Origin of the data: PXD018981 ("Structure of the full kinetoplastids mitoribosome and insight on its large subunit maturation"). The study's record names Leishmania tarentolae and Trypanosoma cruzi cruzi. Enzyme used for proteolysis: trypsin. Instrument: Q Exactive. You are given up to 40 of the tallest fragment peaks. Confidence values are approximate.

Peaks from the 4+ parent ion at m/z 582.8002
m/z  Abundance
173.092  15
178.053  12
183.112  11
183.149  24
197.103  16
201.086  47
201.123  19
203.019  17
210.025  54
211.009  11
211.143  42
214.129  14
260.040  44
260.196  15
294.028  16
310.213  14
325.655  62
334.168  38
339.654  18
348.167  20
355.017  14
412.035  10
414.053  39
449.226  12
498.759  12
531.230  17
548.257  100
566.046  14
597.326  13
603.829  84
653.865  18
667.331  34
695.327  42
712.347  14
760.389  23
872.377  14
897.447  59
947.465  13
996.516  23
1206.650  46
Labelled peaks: b5 548.257, y10++ 603.829, y7 897.447, internal-AE 201.086, y10 1206.650, b6 695.327, internal-PL 211.143, a6 667.331, internal-PL-CO 183.149, y8 996.516, y6 760.389, b6++ 348.167, b6-NH3++ 339.654, b5-NH3 531.230, b2-NH3 197.103, internal-AE-CO 173.092, y2 260.196, internal-VPL 310.213, b2 214.129, y5 597.326, y7++ 449.226, y8++ 498.759
Top hit: GRYGNFQAEVPLVHYSSYLK (confidence 0.90)
Modified residues: none | Chemical formula: C108H158N28O30 | Matched intensity: 62% | Bond coverage: 9 of 19 | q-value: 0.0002 | Order not fixed by the main ion series: G1-R2, Y3-N5, Q7-V10, P11-L12, S16-Y18, L19-K20